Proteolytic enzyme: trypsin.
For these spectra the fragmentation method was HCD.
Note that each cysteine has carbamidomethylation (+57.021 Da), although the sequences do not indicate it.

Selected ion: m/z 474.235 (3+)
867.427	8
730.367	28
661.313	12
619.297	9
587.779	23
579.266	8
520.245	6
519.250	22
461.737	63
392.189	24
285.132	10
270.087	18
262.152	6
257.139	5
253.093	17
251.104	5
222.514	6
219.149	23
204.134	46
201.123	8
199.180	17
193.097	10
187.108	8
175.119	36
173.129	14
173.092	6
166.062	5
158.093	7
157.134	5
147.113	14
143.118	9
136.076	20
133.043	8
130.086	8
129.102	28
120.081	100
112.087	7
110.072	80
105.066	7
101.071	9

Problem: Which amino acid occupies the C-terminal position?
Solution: That is arginine (R).

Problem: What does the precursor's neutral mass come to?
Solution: By the relation M = (m/z − 1.00728) × 3, M is 1419.683 Da.

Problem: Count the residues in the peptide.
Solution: Length: 11 residues.

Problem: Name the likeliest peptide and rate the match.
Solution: VFHDFRNGLCR
Match confidence: very high, 99%
Not ruled out: none in contention

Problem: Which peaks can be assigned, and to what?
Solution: 110.072: H immonium | 112.087: R-NH3 immonium | 120.081: F immonium | 133.043: C(cam) immonium | 158.093: y1-NH3 | 175.119: y1 | 219.149: a2 | 253.093: internal HD | 257.139: internal FH-CO | 285.132: internal FH | 392.189: y9³⁺ | 461.737: y7²⁺ | 519.250: y8²⁺ | 579.266: y9-NH3²⁺ | 587.779: y9²⁺ | 619.297: y5 | 661.313: y10²⁺